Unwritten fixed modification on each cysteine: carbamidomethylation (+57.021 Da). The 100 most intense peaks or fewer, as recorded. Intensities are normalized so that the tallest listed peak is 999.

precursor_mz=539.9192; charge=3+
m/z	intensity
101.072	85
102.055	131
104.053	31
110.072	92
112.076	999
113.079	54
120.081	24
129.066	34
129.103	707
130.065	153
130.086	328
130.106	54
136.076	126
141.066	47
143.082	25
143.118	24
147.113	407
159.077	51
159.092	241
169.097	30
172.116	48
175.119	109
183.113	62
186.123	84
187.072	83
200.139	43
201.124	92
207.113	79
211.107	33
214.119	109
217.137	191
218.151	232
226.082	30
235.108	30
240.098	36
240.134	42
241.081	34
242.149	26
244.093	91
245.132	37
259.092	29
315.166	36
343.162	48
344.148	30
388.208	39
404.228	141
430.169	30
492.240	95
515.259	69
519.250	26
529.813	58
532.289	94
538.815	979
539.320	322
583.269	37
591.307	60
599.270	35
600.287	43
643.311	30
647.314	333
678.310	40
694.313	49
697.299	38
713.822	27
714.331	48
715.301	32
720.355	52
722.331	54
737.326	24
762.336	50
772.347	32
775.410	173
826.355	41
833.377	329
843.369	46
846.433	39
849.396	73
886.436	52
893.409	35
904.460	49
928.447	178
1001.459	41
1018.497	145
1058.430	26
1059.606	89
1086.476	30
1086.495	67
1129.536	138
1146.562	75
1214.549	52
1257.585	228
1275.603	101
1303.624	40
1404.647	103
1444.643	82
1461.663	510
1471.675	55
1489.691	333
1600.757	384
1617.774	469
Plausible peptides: {"K(+27.99)GEEQNEKDQWAK": "possible", "(+27.99)-KGEEQNEKDQWAK": "unlikely"}
From protein: Sodium stibogluconate resistance protein (Tb07.27E10.660, Q57ZF5)
Position in protein: 67-79
Taxon: Trypanosoma brucei
Measured neutral mass: 1616.736 Da
Peak labels under the best match: Imm-Q (101.072), Imm-E (102.055), a1 (129.103), y1-NH3 (130.086), a1 isotope (130.106), y1 (147.113), internal GE-CO (159.077), Imm-W (159.092), a2 (186.123), internal GE (187.072), y2-H2O (200.139), y2-NH3 (201.124), b2 (214.119), y2 (218.151), internal NE-H2O (226.082), internal EE-H2O (241.081), internal NE (244.093), internal EE (259.092), a3 (315.166), b3 (343.162), y6++ (388.208), y3 (404.228), y4-NH3 (515.259), y4 (532.289), y5 (647.314), y11-NH3++ (694.313), y12-H2O++ (722.331), y6 (775.410), y7-H2O (886.436), y7 (904.460), y8-NH3 (1001.459), y8 (1018.497), b9 (1086.476), y9-NH3 (1129.536), y9 (1146.562), b10 (1214.549), y10-H2O (1257.585), y10 (1275.603), y11 (1404.647), y12-NH3 (1444.643), y12 (1461.663)

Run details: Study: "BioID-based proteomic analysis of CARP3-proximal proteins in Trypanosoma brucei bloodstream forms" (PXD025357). Taxon: Trypanosoma brucei. Sample conditions: material: cells; time: bloodstream form. Digestion enzyme: trypsin. The peptides were measured on Q Exactive. Fragments with a clear isotope pattern were recalculated as singly charged ions.